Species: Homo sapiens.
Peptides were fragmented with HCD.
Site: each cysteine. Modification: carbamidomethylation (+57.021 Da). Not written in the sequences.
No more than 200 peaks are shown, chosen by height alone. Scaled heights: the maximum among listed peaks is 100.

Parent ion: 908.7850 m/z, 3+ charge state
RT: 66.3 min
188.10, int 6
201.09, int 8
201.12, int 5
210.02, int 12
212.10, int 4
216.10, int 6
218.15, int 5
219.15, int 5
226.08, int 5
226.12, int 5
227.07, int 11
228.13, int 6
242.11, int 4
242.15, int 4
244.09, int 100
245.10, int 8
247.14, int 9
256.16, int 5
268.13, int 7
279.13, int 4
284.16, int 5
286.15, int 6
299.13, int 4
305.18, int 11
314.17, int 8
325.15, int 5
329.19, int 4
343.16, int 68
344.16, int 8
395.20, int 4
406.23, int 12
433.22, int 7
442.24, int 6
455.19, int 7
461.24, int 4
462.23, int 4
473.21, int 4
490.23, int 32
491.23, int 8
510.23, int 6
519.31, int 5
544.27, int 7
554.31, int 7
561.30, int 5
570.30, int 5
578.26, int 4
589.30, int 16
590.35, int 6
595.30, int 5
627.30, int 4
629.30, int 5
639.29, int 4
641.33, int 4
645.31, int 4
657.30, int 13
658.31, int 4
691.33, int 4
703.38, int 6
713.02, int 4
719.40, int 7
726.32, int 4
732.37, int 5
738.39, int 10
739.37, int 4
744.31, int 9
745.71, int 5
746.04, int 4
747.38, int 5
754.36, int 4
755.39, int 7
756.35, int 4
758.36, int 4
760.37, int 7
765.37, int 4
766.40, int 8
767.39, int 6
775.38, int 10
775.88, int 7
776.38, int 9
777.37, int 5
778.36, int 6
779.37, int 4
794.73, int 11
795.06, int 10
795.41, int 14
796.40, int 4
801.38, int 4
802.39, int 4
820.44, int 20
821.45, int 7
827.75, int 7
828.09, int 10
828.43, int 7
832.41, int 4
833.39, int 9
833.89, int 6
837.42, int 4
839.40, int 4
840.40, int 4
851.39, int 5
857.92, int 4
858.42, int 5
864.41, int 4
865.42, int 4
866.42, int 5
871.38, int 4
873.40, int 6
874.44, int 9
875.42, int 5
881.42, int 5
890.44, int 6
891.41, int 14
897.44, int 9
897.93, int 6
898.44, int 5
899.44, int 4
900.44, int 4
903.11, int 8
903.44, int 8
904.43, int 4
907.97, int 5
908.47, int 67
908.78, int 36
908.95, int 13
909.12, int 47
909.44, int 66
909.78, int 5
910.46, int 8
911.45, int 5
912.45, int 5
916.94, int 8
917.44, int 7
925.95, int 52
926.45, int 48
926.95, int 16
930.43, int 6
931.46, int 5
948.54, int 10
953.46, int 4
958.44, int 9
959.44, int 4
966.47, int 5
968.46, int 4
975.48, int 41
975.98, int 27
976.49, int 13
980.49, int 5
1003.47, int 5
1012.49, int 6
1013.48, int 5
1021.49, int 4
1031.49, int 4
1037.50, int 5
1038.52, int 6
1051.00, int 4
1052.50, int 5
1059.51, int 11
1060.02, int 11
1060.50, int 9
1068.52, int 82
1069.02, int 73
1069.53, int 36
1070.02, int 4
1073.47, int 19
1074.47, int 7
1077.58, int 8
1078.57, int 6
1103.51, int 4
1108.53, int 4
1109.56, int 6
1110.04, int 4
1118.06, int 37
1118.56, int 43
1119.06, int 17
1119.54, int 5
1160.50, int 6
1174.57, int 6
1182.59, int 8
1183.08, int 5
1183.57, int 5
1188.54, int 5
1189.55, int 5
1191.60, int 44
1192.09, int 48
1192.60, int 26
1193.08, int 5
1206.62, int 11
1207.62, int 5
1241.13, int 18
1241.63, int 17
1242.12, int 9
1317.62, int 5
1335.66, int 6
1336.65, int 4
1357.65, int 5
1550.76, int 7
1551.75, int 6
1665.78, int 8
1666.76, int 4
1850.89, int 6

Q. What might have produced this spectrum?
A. {"DQVFVWVGKDSQEEEKTEALTSAK": "99%"}

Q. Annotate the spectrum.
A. 201.09 -> int. EA, 201.12 -> y2-NH3, 216.10 -> a2, 218.15 -> y2, 219.15 -> int. VF-CO, 226.08 -> b2-H2O, 227.07 -> b2-NH3, 228.13 -> int. QV, 244.09 -> b2, 245.10 -> b2 iso1, 247.14 -> int. VF, 286.15 -> int. VW, 305.18 -> y3, 314.17 -> int. EAL, 325.15 -> b3-H2O, 343.16 -> b3, 344.16 -> b3 iso1, 406.23 -> y4, 433.22 -> int. FVW, 462.23 -> a4, 473.21 -> b4-NH3, 490.23 -> b4, 491.23 -> b4 iso1, 519.31 -> y5, 561.30 -> a5, 589.30 -> b5, 590.35 -> y6, 595.30 -> y11-NH3++, 719.40 -> y7, 732.37 -> y13++, 758.36 -> b6-NH3, 775.38 -> b6, 776.38 -> b6 iso1, 794.73 -> y21+++, 795.06 -> y21+++ iso1, 795.41 -> y21+++ iso2, 820.44 -> y8, 827.75 -> y22+++, 828.09 -> y22+++ iso1, 828.43 -> y22+++ iso2, 833.39 -> y15++, 833.89 -> y15++ iso1, 874.44 -> b7, 897.44 -> y16++, 903.11 -> precursor-NH3+++, 903.44 -> precursor-NH3+++ iso1, 908.78 -> precursor+++, 916.94 -> y17-H2O++, 917.44 -> y17-H2O++ iso1, 925.95 -> y17++, 926.45 -> y17++ iso1, 926.95 -> y17++ iso2, 931.46 -> b8, 948.54 -> y9, 966.47 -> y18-H2O++, 975.48 -> y18++, 975.98 -> y18++ iso1, 976.49 -> y18++ iso2, 1003.47 -> b17++, 1059.51 -> y19-H2O++, 1060.02 -> y19-H2O++ iso1, 1068.52 -> y19++, 1069.02 -> y19++ iso1, 1069.53 -> y19++ iso2, 1070.02 -> y19++ iso3, 1077.58 -> y10, 1103.51 -> b19++, 1109.56 -> y20-NH3++, 1118.06 -> y20++, 1118.56 -> y20++ iso1, 1119.06 -> y20++ iso2, 1174.57 -> b10, 1182.59 -> y21-H2O++, 1183.08 -> y21-NH3++, 1183.57 -> y21-NH3++ iso1, 1191.60 -> y21++, 1192.09 -> y21++ iso1, 1192.60 -> y21++ iso2, 1206.62 -> y11, 1207.62 -> y11 iso1, 1241.13 -> y22++, 1241.63 -> y22++ iso1, 1242.12 -> y22++ iso2, 1335.66 -> y12, 1336.65 -> y12 iso1, 1550.76 -> y14, 1551.75 -> y14 iso1, 1665.78 -> y15, 1850.89 -> y17